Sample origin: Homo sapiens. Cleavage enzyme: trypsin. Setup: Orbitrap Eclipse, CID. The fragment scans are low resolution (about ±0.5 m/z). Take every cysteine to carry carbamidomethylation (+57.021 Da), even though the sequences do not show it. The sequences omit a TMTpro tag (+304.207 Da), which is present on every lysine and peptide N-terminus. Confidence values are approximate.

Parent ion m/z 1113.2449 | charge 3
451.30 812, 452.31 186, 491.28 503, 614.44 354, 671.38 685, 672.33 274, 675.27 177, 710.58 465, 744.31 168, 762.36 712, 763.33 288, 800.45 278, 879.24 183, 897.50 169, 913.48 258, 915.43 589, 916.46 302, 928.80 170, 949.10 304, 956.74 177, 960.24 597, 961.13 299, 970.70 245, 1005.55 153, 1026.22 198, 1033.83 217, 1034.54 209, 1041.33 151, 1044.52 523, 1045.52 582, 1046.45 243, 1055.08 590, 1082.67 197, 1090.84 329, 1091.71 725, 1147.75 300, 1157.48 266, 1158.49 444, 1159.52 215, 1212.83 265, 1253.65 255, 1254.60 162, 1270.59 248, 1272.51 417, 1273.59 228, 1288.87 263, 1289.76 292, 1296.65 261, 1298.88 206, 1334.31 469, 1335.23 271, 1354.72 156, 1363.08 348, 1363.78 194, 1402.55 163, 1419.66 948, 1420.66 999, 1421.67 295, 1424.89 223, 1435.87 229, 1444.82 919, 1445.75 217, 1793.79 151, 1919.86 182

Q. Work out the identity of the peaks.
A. {"451.30": "y1 +K", "614.44": "y2 +Y", "671.38": "y3 +G", "800.45": "y4 +E", "915.43": "y5 +D", "1044.52": "y6 +E", "1157.48": "y7 +L", "1270.59": "y8 +L", "960.24": "y13++", "1033.83": "y14++ +F", "1288.87": "y19++", "491.28": "b2 +GE", "675.27": "b4 +PS", "762.36": "b5 +S", "1045.52": "b8 +PGE", "1158.49": "b9 +L", "1272.51": "b10 +N", "1419.66": "b11 +F", "710.58": "b11++", "970.70": "b15++", "1034.54": "b16++ +Q", "1147.75": "b18++ +LL", "1334.31": "b21++ +EDE", "1363.08": "b22++ +G", "1253.65": "y8-NH3", "744.31": "b5-H2O", "1090.84": "y15++ or b17++", "452.31": "y1 M+1", "672.33": "y3 M+1", "763.33": "b5 M+1", "1046.45": "b8 M+1", "1159.52": "b9 M+1", "1273.59": "b10 M+1", "1420.66": "b11 M+1"}

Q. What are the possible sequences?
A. GEPSSPGELNFPYLFQLLEDEGYK - high